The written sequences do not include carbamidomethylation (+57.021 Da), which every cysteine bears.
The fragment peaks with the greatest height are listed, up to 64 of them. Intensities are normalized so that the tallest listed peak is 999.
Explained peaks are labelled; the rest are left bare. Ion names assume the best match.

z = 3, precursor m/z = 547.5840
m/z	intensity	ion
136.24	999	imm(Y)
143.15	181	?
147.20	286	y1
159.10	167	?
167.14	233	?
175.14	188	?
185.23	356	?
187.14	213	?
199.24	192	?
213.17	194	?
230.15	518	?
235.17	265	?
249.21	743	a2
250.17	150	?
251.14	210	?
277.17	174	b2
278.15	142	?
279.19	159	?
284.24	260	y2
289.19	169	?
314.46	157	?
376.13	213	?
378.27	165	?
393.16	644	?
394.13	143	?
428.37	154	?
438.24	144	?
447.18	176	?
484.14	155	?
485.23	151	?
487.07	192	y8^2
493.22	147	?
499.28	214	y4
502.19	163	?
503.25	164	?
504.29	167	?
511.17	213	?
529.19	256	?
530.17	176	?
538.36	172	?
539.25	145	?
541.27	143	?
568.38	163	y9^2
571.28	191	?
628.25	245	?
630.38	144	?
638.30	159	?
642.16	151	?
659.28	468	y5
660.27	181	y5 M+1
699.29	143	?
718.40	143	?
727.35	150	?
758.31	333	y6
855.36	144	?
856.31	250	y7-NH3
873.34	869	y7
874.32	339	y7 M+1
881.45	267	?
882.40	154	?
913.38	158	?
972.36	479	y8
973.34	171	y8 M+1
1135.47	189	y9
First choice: LYNDYVDVCTNHK, high, 99%
Formula: C71H105N19O24S | Calculated monoisotopic mass: 1639.7301 Da | Mass error: +0.1 ppm | Intensity explained: 41% | Measured neutral mass: 1639.730 Da

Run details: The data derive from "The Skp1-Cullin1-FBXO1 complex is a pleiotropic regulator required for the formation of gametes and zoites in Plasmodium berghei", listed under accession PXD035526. organism=Plasmodium berghei anka. Experimental condition: strain: ANKA; extract: anti-HA co-immunoprecipitation. Fragment m/z values are accurate only to about 0.5.